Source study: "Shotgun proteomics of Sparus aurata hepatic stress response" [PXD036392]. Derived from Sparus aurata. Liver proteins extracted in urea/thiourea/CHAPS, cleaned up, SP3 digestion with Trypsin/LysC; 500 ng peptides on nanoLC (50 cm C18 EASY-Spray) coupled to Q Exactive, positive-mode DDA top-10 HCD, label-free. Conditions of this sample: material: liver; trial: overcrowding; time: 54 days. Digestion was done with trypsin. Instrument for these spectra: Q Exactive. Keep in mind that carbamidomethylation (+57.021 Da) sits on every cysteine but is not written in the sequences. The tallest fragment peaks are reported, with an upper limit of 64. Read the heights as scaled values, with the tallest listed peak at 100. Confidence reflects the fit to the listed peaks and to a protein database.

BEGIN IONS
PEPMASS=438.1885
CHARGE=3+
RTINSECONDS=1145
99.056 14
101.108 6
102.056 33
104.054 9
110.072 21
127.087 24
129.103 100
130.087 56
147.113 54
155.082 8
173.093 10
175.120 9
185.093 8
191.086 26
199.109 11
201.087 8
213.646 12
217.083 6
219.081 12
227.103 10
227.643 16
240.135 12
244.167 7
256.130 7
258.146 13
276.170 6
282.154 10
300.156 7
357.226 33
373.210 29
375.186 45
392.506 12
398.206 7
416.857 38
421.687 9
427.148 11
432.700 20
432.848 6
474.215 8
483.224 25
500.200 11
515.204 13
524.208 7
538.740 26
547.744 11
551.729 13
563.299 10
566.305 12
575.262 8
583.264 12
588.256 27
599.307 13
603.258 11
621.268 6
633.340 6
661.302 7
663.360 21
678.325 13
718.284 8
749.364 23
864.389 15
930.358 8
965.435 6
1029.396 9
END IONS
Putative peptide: M(+15.99)AETDADRMEK
Reliability: confident
Chemical formula: C50H85N15O22S2 | Explained intensity: 57% | Bonds covered: 8 of 10 | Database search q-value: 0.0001 | Observed mass: 1311.544 Da | Order not fixed by the main ion series: R8-E10
Peak annotations:
Imm-K	101.108
Imm-E	102.056
Imm-M	104.054
y1-H2O	129.103
y1-NH3	130.087
y1	147.113
b2-CH4SO	155.082
a2	191.086
b2	219.081
y2-H2O	258.146
y4^2+	282.154
y6^2+	375.186
precursor-CH4SO^3+	416.857
y7^2+	432.700
y8-H2O^2+	474.215
y8^2+	483.224
b5-CH4SO	500.200
y9-H2O^2+	538.740
y9^2+	547.744
y4	563.299
y10^2+	583.264
y5-NH3	661.302
y5	678.325
y6	749.364
y7	864.389
y8	965.435